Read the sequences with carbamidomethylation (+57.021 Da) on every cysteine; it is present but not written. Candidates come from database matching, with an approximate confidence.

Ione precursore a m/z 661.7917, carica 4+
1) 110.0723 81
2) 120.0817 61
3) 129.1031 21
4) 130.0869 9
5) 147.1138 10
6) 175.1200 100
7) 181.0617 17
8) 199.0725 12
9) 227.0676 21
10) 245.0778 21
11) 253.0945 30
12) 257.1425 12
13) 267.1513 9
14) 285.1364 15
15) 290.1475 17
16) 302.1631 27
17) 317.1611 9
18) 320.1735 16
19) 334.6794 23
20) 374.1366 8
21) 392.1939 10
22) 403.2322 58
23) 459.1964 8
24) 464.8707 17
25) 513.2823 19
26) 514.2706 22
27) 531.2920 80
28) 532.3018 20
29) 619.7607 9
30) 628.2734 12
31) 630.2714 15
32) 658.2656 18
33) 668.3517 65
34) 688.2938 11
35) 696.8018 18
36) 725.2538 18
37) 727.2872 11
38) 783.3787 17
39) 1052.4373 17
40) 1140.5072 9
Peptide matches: {"(+42.01)-DKLYTCRLCHDNNEDHQLDR": "highly likely"}
Elemental formula: C107H166N36O39S2 | Calculated monoisotopic mass: 2643.1554 Da | Precursor error: -6.7 ppm | Backbone bonds with an ion: 9 of 19 | Organism: Homo sapiens | Measured neutral mass: 2643.138 Da | Stretches of unproven order: D1-C9, N12-E14
Ions assigned:
- y1, 175.1200
- imm H, 110.0723
- y4, 531.2920
- y5, 668.3517
- y3, 403.2322
- int(HD), 253.0945
- y5(2+), 334.6794
- y4-NH3, 514.2706
- int(ED-H2O), 227.0676
- int(ED), 245.0778
- y4-H2O, 513.2823
- y11(2+), 696.8018
- y2, 290.1475
- y11(3+), 464.8707
- y6, 783.3787
- y10(2+), 628.2734
- y4-H2O(2+), 257.1425
- y11-NH3(2+), 688.2938
- y6(2+), 392.1939
- y10-NH3(2+), 619.7607
- y9, 1140.5072

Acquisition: Source organism: Homo sapiens. Fragmentation was carried out by HCD.